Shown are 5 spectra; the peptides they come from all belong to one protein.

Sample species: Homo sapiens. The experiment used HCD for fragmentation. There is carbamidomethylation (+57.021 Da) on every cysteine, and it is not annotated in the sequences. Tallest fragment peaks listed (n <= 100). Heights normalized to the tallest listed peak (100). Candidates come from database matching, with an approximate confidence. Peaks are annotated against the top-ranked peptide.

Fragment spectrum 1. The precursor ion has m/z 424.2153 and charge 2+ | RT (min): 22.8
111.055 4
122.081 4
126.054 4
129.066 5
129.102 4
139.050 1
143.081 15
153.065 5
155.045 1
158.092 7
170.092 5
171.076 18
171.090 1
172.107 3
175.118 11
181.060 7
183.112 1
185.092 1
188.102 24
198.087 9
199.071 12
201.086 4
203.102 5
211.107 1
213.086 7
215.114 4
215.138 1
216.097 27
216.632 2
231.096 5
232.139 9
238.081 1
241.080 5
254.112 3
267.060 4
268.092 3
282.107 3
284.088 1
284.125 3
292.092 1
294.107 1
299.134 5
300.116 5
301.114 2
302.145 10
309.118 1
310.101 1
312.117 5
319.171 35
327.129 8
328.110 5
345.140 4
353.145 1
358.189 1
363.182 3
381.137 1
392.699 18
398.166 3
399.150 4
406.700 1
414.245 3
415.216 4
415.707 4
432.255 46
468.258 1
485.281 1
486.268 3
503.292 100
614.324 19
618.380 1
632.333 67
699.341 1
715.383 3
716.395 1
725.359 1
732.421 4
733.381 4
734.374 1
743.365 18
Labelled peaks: y1 +R (175.12), y2 +G (232.14), y3 +S (319.17), y4 +L (432.26), y4++ (216.63), y5 +A (503.29), y6 +E (632.33), y7 +T (733.38), b2 +NT (216.10), b3 +E (345.14), y1-NH3 (158.09), y2-NH3 (215.11), y3-NH3 (302.15), y4-H2O (414.25), y5-H2O (485.28), y5-NH3 (486.27), y6-H2O (614.32), y7-H2O++ (358.19), b2-H2O (198.09), b2-NH3 (199.07), b3-H2O (327.13), b3-NH3 (328.11), b4-H2O (398.17), b4-NH3 (399.15), a2 (188.10), precursor-NH3++ (415.71), int. EA (201.09), int. TE-CO (203.10), int. TE-H2O (213.09), int. TE (231.10), int. TEAL (415.22)
What it could be:
1. NTEALSGR, probability 0.99

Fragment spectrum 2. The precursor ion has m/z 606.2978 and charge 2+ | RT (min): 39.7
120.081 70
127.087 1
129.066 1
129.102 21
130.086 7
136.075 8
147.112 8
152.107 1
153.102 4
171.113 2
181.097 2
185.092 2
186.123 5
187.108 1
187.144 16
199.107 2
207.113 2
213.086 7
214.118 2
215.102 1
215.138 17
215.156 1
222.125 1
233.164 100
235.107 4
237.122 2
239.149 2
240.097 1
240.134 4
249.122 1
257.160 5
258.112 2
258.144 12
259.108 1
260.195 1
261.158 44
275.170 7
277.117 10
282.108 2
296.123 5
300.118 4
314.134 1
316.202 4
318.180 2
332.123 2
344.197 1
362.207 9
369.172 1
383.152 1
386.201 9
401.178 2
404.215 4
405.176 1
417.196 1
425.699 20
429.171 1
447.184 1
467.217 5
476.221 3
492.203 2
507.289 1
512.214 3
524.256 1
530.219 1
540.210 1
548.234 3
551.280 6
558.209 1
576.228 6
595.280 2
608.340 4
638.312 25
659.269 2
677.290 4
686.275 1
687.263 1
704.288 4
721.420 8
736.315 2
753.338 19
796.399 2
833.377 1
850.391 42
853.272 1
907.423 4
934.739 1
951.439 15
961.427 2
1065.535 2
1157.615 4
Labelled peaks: y1 +K (147.11), y2 +Q (275.17), y3 +E (404.22), y4 +F (551.28), y5 +S (638.31), y6 +D (753.34), y7 +P (850.39), y7++ (425.70), y8 +T (951.44), y8++ (476.22), b2 +FL (261.16), b3 +T (362.21), y1-H2O (129.10), y1-NH3 (130.09), y2-H2O (257.16), y2-NH3 (258.14), y3-H2O (386.20), y6-NH3 (736.32), y8-H2O++ (467.22), y9-NH3++ (524.26), b3-H2O (344.20), a2 (233.16), int. TP-CO (171.11), int. TP-H2O (181.10), int. PD-CO (185.09), int. LT-CO (187.14), int. TP (199.11), int. SF-CO (207.11), int. PD (213.09), int. LT (215.14), int. SF (235.11), int. FE-CO (249.12), int. FE-H2O (259.11), int. FE (277.12), int. PDS-H2O (282.11), int. TPD-H2O (296.12), int. PDS (300.12), int. TPD (314.13), int. FEQ (405.18), int. PDSF (447.18), int. PDSFE (576.23), int. PDSFEQ (704.29), F immonium (120.08)
What it could be:
1. FLTPDSFEQK, probability 0.99

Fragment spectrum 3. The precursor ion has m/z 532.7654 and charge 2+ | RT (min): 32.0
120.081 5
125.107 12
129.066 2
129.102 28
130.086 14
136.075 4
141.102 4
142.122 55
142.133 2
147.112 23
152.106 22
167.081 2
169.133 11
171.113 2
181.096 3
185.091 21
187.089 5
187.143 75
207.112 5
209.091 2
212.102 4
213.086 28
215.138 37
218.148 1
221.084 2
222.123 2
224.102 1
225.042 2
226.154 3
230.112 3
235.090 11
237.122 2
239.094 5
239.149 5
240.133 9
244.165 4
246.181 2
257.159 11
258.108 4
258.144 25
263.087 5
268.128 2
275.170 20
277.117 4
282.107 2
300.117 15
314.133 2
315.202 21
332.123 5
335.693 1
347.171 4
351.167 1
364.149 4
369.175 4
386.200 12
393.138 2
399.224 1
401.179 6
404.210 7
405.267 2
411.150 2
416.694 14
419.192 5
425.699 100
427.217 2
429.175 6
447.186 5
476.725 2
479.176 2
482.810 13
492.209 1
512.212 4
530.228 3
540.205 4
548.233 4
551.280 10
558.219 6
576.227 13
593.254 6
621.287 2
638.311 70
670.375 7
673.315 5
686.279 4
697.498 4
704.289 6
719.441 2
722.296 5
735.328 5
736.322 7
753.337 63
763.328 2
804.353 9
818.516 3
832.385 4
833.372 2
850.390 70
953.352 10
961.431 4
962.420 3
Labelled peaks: y1 +K (147.11), y2 +Q (275.17), y3 +E (404.21), y4 +F (551.28), y5 +S (638.31), y6 +D (753.34), y7 +P (850.39), y7++ (425.70), b2 +LT (215.14), b4 +PD (427.22), y1-H2O (129.10), y1-NH3 (130.09), y2-H2O (257.16), y2-NH3 (258.14), y3-H2O (386.20), y5-NH3 (621.29), y6-H2O (735.33), y7-H2O (832.39), y7-H2O++ (416.69), a2 (187.14), a4 (399.22), int. PD-CO (185.09), int. PD (213.09), int. EQ-CO (230.11), int. EQ (258.11), int. FE (277.12), int. PDS-H2O (282.11), int. PDS (300.12), int. TPD (314.13), int. SFE (364.15), int. PDSF (447.19), int. DSFE (479.18), int. SFEQ (492.21), int. PDSFE (576.23), int. PDSFEQ (704.29), F immonium (120.08)
What it could be:
1. LTPDSFEQK, probability 0.99

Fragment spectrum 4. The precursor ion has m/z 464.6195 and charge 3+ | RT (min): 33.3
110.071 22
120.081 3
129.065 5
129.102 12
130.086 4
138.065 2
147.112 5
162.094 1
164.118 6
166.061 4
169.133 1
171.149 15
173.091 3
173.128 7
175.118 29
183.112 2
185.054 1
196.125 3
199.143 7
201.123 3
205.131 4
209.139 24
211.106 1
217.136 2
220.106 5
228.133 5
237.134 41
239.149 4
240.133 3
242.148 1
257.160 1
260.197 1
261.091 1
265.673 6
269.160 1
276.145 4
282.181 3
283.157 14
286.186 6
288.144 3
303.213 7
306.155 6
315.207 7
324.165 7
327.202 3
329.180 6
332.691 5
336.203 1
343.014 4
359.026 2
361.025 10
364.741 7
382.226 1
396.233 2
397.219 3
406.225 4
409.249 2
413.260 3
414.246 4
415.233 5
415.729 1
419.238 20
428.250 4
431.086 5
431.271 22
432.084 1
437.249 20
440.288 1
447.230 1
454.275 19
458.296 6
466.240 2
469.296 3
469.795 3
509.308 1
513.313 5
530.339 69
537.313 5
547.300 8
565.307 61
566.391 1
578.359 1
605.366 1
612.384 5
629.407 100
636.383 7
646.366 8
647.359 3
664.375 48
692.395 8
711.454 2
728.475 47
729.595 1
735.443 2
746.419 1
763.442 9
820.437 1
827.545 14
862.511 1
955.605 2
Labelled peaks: y1 +R (175.12), y2 +K (303.21), y3 +Q (431.27), y4 +V (530.34), y4++ (265.67), y5 +V (629.41), y5++ (315.21), y6 +V (728.48), y6++ (364.74), y7 +V (827.55), y8 +Q (955.61), y10++ +SI (578.36), b2 +HV (237.13), b3 +S (324.17), b4 +I (437.25), b5 +Q (565.31), b5++ (283.16), b6 +V (664.38), b6++ (332.69), b7 +V (763.44), b7++ (382.23), b8 +V (862.51), y2-NH3 (286.19), y3-H2O (413.26), y3-NH3 (414.25), y4-NH3 (513.31), y4-NH3++ (257.16), y5-NH3 (612.38), y6-NH3 (711.45), y8-NH3++ (469.80), b3-H2O (306.16), b4-H2O (419.24), b5-H2O (547.30), b6-H2O (646.37), b7-NH3 (746.42), a2 (209.14), a5 (537.31), a6 (636.38), int. VV-CO (171.15), int. SI-CO (173.13), int. SI-H2O (183.11), int. VV (199.14), int. SI (201.12), int. QV (228.13), int. IQ (242.15), int. QVV (327.20), int. SIQ (329.18), int. VSIQ (428.25), int. IQVV (440.29), H immonium (110.07)
What it could be:
1. HVSIQVVVVQKR, probability 0.99

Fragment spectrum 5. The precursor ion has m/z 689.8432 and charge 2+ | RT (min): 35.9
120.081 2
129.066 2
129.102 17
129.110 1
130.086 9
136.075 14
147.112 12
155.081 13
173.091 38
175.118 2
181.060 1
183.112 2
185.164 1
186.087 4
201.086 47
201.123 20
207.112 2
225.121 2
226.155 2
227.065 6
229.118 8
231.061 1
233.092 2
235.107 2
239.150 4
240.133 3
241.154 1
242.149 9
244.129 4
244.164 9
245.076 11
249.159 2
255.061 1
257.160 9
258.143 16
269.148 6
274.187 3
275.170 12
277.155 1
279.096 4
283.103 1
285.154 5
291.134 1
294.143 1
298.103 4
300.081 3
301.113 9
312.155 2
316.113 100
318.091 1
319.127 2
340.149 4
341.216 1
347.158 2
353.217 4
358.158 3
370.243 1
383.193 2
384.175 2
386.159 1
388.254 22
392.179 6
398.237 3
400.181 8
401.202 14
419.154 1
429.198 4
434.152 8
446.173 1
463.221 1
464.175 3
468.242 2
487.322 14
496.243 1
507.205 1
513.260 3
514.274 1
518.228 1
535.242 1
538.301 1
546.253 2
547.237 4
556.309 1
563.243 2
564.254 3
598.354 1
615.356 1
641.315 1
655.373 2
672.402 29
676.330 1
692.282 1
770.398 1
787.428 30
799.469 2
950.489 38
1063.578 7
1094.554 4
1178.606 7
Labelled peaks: y1 +K (147.11), y2 +Q (275.17), y3 +L (388.25), y4 +V (487.32), y6 +GQ (672.40), y7 +D (787.43), y8 +Y (950.49), y9 +L (1063.58), y10 +D (1178.61), b2 +AE (201.09), b3 +D (316.11), b4 +L (429.20), y1-H2O (129.10), y1-NH3 (130.09), y2-H2O (257.16), y2-NH3 (258.14), y3-H2O (370.24), y5-NH3 (598.35), y6-NH3 (655.37), y7-NH3 (770.40), b3-H2O (298.10), a2 (173.09), a4 (401.20), int. GQ (186.09), int. DL-CO (201.12), int. ED-H2O (227.07), int. DL (229.12), int. LQ (242.15), int. ED (245.08), int. LY-CO (249.16), int. LY (277.16), int. YD (279.10), int. GQV (285.15), int. DGQ (301.11), int. EDL-H2O (340.15), int. QVL (341.22), int. EDL (358.16), int. DLY (392.18), int. GQVL (398.24), int. DGQV (400.18), int. YDGQ (464.18), int. DLYD (507.21), Y immonium (136.08)
What it could be:
1. AEDLYDGQVLQK, probability 0.99

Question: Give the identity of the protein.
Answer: Alpha-parvin (PARVA, Q9NVD7).

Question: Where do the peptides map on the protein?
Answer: AEDLYDGQVLQK (120-131), HVSIQVVVVQKR (210-221), NTEALSGR (237-244), FLTPDSFEQK (314-323), LTPDSFEQK (315-323).

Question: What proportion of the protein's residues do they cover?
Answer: 11%, that is 42 of 372 residues.